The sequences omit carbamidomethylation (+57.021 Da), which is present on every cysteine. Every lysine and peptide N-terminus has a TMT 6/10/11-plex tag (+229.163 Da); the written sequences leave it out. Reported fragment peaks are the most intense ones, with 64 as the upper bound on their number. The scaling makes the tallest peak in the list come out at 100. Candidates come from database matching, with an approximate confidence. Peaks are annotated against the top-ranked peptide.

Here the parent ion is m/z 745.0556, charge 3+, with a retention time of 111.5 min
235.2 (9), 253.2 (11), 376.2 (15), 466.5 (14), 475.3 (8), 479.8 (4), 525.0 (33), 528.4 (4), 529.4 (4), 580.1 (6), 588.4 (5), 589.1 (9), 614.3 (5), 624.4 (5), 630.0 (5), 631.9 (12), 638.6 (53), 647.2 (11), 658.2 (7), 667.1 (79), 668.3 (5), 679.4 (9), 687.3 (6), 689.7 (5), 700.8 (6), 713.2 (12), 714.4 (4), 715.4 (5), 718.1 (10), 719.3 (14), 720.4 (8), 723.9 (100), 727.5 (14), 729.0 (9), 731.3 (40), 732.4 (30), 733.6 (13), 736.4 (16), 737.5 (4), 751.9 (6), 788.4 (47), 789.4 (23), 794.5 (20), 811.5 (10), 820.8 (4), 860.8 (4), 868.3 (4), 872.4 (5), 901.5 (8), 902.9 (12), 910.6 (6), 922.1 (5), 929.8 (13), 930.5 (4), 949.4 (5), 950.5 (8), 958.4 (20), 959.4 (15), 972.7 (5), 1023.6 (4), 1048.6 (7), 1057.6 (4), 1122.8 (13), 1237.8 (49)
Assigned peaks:
- y(6), 731.3
- y(7), 788.4
- y(8), 901.5
- y(9), 958.4
- y(9)++, 479.8
- y(10), 1057.6
- y(10)++, 529.4
- b(5), 719.3
- b(7), 949.4
- b(7)++, 475.3
- b(8), 1048.6
- b(8)++, 525.0
- b(9)++, 589.1
- b(10)++, 638.6
- b(11)++, 667.1
- b(12)++, 723.9
- b(13)++, 751.9
- y(6)-H2O, 713.2
- y(6)-H2O isotope, 714.4
- b(5) isotope, 720.4
- y(7) isotope, 789.4
- y(9) isotope, 959.4
Leading candidate: M(ox)GSVVTEVQVGLGPCGELR
Assignment confidence: highly likely
Lower-ranked matches: n/a
Formula: C91[13C]4H162N25[15N]O31S2
Theoretical neutral mass: 2232.1445 Da
Precursor mass error: +0.2 ppm
Share of listed intensity explained: 55%
Bonds covered: 8 of 18
Source protein: Beta-amylase (PAPYR_7290, A0ABQ8UFY0)
Position in protein: 171-189
Order not shown by the fragments: M1-V5, T6-E7, P14-R19

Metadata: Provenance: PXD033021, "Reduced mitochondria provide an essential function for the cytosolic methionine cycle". The sample was sourced from Paratrimastix pyriformis. Recorded for this sample: material: cells; tmt channels: differential centrifugation subcellular fractions (LOPIT). Protease for the digest: trypsin. For these measurements the instrument was Orbitrap Fusion and fragmentation was done by CID. Low-resolution MS/MS; allow 0.5 m/z on fragment masses.